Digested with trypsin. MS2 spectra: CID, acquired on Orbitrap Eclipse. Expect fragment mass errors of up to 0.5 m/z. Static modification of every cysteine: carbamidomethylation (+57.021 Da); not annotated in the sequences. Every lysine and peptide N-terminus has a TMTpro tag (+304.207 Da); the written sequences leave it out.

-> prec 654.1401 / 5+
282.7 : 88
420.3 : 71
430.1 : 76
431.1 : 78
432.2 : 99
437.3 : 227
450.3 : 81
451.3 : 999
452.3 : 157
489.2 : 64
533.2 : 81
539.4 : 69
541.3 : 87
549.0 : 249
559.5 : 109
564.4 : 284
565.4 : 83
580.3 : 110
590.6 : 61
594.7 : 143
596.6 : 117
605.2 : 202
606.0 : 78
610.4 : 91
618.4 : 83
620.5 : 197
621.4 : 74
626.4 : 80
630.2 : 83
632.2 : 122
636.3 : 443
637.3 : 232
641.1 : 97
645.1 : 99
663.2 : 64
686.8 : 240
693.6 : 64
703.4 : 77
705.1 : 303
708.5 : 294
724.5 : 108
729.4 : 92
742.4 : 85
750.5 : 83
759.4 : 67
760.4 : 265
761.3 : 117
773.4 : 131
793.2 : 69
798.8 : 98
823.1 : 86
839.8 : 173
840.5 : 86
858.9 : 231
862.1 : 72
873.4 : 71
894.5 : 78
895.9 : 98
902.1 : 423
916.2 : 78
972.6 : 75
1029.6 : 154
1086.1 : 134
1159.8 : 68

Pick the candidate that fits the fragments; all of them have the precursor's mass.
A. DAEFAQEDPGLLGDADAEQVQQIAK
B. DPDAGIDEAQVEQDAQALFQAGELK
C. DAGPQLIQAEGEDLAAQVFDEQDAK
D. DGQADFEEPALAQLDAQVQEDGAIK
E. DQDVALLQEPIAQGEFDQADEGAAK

B
The b and y ions that match come to 6 for A, 15 for B, 6 for C, 7 for D and 6 for E.

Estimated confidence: 0.99
Annotated peaks: {"y1": 451.3, "y10^2": 705.1, "y2": 564.4, "b5": 760.4, "y7^2": 549.0, "y1 13C": 452.3, "b17^2": 1029.6, "b18^2": 1086.1, "b12^2": 773.4, "b3": 632.2, "b5 13C": 761.3, "y9^2": 641.1, "y2^2": 282.7, "b5-18": 742.4, "y2 13C": 565.4, "y4": 750.5, "b14^2": 894.5, "b4": 703.4, "y13^2": 862.1, "b1": 420.3, "b6": 873.4, "b19^2": 1159.8, "y3": 693.6, "a2": 489.2}